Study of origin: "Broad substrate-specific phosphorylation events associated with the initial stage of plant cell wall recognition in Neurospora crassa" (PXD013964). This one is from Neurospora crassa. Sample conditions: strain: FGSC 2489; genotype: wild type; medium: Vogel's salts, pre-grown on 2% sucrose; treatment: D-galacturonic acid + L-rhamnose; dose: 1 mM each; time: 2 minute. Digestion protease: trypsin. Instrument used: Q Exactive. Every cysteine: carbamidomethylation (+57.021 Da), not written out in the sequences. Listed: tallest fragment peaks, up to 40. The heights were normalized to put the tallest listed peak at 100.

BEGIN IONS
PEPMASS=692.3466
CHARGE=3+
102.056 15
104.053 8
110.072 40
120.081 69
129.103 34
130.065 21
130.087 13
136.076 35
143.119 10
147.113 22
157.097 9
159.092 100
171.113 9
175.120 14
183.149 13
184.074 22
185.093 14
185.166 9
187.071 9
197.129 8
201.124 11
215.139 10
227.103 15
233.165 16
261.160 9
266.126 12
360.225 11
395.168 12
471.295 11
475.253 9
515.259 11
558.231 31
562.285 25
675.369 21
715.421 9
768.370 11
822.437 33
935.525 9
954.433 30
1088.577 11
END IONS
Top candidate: HQEYPIGEWLFLSDNVK, high, 99%
Formula: C97H139N23O28
Monoisotopic mass: 2074.0160 Da
Share of listed intensity explained: 76%
Species: Neurospora crassa
Precursor neutral mass: 2074.018 Da
Fragment matches: 147.113 [y1], 360.225 [y3], 475.253 [y4], 562.285 [y5], 675.369 [y6], 822.437 [y7], 935.525 [y8], 266.126 [b2], 395.168 [b3], 558.231 [b4], 768.370 [b6], 954.433 [b8], 129.103 [y1-H2O], 130.087 [y1-NH3], 143.119 [internal-IG-CO], 171.113 [internal-IG], 187.071 [internal-GE], 201.124 [internal-LS], 233.165 [internal-LF-CO], 261.160 [internal-LF], 102.056 [immonium E], 110.072 [immonium H], 120.081 [immonium F], 136.076 [immonium Y], 159.092 [immonium W]